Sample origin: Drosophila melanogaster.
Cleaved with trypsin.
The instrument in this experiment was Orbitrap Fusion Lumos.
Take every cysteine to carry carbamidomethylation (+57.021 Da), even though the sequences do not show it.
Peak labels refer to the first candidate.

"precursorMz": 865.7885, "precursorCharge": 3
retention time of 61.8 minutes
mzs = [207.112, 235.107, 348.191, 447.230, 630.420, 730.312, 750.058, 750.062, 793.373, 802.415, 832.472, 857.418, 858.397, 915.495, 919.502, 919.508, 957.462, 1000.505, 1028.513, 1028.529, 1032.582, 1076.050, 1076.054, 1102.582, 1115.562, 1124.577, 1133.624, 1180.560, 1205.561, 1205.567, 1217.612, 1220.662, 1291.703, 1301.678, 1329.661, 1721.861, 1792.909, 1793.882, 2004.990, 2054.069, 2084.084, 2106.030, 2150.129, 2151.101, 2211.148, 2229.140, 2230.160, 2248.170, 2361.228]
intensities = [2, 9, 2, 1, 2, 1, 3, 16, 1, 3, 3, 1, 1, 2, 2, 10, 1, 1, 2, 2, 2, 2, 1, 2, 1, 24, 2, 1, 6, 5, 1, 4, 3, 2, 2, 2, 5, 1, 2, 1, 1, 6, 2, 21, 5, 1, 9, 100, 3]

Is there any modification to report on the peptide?
None.

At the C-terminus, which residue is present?
Lysine [K].

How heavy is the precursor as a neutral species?
Neutral mass = 3 × (m/z − 1.00728) = 2594.344 Da.

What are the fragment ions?
630.420: y6 | 832.472: y8 +SD | 919.508: y9 +S | 1032.582: y10 +L | 1133.624: y11 +T | 1220.662: y12 +S | 1291.703: y13 +A | 2054.069: y20 | 2151.101: y21 +P | 1076.054: y21²⁺ | 2248.170: y22 +P | 1124.577: y22²⁺ | 750.058: y22³⁺ | 2361.228: y23 +L | 235.107: b2 +YA | 348.191: b3 +L | 1205.567: b11 | 2230.160: y22-H2O | 1115.562: y22-H2O²⁺ | 2004.990: b20-H2O | 207.112: a2

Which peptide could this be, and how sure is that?
YALPPGYEADKVASTLSSDGVLTIK
Probability: 0.99